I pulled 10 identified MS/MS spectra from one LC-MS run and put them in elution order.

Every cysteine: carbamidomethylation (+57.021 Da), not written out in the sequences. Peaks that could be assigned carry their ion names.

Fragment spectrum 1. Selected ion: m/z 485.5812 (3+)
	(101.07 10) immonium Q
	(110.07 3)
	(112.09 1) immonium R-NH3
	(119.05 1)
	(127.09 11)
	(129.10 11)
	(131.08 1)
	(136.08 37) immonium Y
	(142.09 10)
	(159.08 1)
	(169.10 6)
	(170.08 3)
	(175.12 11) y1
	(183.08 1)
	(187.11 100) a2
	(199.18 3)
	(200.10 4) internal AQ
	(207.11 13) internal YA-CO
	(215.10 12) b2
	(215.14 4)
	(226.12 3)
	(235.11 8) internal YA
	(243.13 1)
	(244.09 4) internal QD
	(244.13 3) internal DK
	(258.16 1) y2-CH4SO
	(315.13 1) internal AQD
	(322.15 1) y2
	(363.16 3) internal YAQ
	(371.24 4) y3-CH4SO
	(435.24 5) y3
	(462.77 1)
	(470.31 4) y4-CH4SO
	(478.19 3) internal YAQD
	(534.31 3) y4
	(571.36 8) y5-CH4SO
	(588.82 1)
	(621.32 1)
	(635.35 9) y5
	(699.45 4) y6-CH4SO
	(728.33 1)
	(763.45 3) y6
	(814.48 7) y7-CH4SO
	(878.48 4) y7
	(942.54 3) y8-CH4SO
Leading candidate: DVYAQDKTVIM(+15.99)R
Match probability: 99%
Modifications: oxidation on M11
Precursor error: -1.2 ppm

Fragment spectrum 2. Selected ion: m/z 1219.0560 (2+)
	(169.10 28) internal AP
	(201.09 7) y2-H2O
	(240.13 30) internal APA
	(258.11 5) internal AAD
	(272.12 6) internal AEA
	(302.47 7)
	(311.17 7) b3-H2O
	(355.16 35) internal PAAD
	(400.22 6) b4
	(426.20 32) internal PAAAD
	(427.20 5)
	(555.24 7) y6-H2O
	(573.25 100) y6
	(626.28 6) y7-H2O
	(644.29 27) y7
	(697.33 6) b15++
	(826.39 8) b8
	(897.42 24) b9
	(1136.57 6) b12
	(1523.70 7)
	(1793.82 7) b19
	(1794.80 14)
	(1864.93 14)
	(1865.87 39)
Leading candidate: KAEAPAEEAPAAADAEAAEAPAADAE
Match probability: 90%
Modifications: none
Precursor error: +1.9 ppm

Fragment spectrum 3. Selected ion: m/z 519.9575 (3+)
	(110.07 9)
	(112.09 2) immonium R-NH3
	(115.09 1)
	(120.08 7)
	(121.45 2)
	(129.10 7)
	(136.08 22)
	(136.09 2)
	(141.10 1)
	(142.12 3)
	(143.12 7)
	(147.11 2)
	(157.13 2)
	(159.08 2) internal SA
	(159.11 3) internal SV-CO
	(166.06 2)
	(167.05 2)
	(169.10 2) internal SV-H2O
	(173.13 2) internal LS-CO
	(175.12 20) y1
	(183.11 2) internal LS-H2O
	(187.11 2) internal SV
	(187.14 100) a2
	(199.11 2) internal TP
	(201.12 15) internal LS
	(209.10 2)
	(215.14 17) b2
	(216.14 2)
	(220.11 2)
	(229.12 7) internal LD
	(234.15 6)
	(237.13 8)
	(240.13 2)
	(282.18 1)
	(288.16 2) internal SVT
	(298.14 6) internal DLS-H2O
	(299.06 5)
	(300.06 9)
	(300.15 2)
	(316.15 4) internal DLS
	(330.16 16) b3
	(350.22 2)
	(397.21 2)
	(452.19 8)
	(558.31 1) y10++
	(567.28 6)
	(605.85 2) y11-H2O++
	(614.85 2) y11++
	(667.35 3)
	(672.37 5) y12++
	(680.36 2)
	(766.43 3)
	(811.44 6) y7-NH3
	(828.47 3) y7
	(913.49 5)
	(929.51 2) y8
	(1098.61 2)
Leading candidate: TLDLSVTPESAIRR
Match probability: 90%
Modifications: none
Precursor error: -1.0 ppm

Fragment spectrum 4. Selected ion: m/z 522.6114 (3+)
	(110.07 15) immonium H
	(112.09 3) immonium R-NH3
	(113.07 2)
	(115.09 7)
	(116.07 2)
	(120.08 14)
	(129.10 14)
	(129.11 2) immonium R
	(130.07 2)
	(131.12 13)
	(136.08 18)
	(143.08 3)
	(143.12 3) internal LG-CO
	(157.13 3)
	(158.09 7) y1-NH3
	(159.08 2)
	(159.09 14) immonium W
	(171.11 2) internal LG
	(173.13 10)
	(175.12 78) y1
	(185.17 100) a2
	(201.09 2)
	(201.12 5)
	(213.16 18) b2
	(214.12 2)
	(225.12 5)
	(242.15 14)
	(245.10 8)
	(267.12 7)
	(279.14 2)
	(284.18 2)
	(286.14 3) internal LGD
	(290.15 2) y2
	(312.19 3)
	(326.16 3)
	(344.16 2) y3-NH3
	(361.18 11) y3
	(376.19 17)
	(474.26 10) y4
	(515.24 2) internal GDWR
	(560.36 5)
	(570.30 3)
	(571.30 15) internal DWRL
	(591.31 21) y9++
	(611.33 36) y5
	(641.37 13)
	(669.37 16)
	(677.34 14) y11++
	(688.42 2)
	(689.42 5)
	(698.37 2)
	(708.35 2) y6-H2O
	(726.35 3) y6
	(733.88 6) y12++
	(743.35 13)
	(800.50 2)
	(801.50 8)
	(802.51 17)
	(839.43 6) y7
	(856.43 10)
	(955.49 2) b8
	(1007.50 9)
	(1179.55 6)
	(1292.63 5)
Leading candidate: VLGDWRLDHLADR
Match probability: 99%
Modifications: none
Precursor error: +0.9 ppm

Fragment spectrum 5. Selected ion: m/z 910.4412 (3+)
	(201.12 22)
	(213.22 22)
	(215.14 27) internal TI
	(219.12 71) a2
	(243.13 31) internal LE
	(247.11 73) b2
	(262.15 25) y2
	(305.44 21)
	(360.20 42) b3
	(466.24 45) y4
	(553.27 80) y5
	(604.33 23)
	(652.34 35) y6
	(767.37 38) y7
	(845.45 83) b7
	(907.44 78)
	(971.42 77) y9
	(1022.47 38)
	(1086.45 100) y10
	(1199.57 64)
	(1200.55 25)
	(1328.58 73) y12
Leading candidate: M(+15.99)VLKLEDPTSGTIEIDGM(+15.99)DVSGFSR
Match probability: 90%
Modifications: oxidation on M1 and oxidation on M18
Precursor error: +3.0 ppm

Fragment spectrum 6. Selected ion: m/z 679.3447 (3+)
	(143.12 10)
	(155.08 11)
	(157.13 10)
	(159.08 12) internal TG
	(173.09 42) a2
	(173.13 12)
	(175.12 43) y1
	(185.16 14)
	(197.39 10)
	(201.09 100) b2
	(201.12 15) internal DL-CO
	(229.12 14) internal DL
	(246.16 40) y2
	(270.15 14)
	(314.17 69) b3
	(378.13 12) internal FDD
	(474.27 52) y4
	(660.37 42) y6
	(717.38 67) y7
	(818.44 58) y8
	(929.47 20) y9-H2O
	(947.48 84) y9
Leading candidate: AEIVSFDDLVETGSVVEAR
Match probability: 99%
Modifications: none
Precursor error: +0.6 ppm

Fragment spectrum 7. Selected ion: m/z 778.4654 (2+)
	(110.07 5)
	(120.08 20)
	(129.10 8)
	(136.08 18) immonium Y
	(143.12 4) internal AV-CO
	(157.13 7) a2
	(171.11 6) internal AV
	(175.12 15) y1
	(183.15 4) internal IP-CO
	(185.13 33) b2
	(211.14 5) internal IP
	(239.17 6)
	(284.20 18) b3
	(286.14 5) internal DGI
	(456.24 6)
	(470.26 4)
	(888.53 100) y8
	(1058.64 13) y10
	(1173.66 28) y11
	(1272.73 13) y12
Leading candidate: IAVVDGIPVIAYGIR
Match probability: 90%
Modifications: none
Precursor error: +1.9 ppm

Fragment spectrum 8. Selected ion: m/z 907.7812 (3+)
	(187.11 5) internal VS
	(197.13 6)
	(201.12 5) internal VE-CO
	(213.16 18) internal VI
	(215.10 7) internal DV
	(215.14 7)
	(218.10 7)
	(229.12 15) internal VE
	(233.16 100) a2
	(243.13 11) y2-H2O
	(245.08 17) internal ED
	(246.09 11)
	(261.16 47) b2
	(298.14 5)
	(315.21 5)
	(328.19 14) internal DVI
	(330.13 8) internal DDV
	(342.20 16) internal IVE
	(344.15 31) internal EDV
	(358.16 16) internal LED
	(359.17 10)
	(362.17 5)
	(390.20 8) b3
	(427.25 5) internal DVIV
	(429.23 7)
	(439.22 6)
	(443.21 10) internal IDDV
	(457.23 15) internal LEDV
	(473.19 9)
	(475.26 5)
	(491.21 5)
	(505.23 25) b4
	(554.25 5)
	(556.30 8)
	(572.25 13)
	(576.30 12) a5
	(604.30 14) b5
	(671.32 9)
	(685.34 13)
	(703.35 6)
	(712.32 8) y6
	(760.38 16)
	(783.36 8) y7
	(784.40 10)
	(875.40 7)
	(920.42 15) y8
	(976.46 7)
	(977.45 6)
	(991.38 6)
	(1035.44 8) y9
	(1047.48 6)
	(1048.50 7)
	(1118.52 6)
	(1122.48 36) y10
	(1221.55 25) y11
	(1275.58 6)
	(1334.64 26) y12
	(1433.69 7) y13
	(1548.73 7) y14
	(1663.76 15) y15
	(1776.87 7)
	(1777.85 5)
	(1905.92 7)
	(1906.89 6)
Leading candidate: FLEDVIVEIDDVLVSDHAGHQEEL
Match probability: 99%
Modifications: none
Precursor error: +1.3 ppm

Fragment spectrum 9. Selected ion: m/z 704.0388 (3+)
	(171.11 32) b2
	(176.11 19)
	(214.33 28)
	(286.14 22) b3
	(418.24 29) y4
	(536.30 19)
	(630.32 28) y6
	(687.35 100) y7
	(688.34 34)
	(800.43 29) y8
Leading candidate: GIDALEDEILQILGPDGSVR
Match probability: 90%
Modifications: none
Precursor error: -0.4 ppm

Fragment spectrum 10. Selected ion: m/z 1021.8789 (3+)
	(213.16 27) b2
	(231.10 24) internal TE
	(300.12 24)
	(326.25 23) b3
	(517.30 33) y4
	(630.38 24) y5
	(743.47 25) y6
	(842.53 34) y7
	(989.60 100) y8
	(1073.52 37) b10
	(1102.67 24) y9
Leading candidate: VLIM(+15.99)DEPTSALTDTEVETLFVLIEQLK
Match probability: 90%
Modifications: oxidation on M4
Precursor error: +5.3 ppm

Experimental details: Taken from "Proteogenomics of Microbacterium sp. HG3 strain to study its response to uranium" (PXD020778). The origin of the sample is Microbacterium sp. Sample conditions: strain: HG3. Enzyme: trypsin. Data acquired on Q Exactive HF.